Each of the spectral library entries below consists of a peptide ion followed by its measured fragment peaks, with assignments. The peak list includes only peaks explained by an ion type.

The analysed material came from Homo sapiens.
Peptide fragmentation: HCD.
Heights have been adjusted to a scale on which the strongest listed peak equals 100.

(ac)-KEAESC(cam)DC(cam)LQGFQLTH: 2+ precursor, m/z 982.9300
101.07	15	imm(Q)
110.07	67	imm(H)
120.08	23	imm(F)
143.12	16	a1
156.08	100	y1
171.11	23	b1
201.09	9	internal EA
239.11	28	y2-H2O
257.12	60	y2
282.15	12	b2-H2O
300.16	13	b2
333.16	11	internal QGF
353.18	9	b3-H2O
370.21	16	y3
371.19	10	b3
480.26	8	y4-H2O
481.24	16	y4-NH3
498.27	8	y4
702.36	20	y6
813.39	15	y7-NH3
862.33	9	b7
1022.36	9	b8
1103.53	8	y9
Probability correct: 0.99